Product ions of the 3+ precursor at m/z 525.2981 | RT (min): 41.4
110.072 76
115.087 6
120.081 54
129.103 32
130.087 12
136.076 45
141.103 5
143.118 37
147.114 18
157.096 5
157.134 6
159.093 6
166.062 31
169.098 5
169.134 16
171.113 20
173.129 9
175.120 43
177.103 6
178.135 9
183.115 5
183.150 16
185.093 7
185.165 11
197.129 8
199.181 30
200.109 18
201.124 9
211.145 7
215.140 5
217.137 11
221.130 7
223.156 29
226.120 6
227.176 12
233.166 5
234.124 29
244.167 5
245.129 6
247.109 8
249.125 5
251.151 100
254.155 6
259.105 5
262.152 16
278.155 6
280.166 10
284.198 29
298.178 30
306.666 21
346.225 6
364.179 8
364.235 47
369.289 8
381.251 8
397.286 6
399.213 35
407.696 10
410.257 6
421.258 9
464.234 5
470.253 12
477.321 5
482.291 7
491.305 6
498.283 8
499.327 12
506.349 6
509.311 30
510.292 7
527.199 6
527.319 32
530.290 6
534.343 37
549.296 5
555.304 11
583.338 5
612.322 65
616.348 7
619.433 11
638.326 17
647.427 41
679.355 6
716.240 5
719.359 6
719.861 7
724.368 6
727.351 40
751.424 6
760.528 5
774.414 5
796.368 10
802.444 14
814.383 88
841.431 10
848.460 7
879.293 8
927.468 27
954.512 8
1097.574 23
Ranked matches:
* LHLIGLLSDGGVHSR | 99%
Precursor error: -0.7 ppm
Bond coverage: 13 of 14
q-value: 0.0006
Peptide ends: one end was not made by the enzyme
Residues the ladder does not order: L1-H2
Peak identities: 251.151: b2; 814.383: y8; 110.072: immonium H; 612.322: y6; 364.235: b3; 175.120: y1; 647.427: b6; 727.351: y7; 534.343: b5; 143.118: internal IG-CO; 399.213: y3; 129.103: internal GV-CO; 199.181: internal LI-CO; 223.156: a2; 284.198: internal LIG; 927.468: y9; 1097.574: y11; 306.666: y6++; 171.113: internal IG; 200.109: y3++; 262.152: y2; 227.176: internal LI; 619.433: a6; 555.304: y5; 796.368: y8-H2O; 407.696: y8++; 173.129: internal LS-CO; 201.124: internal LS; 421.258: internal HLIG; 364.179: y7++; 498.283: y4; 397.286: internal LIGL; 245.129: y2-NH3; 506.349: a5; 278.155: y5++; 346.225: b3-H2O; 464.234: y9++; 549.296: y11++; 183.115: internal LS-H2O; 157.096: internal GV; 477.321: b4

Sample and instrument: Proteolysis: trypsin. Fragmentation used: HCD.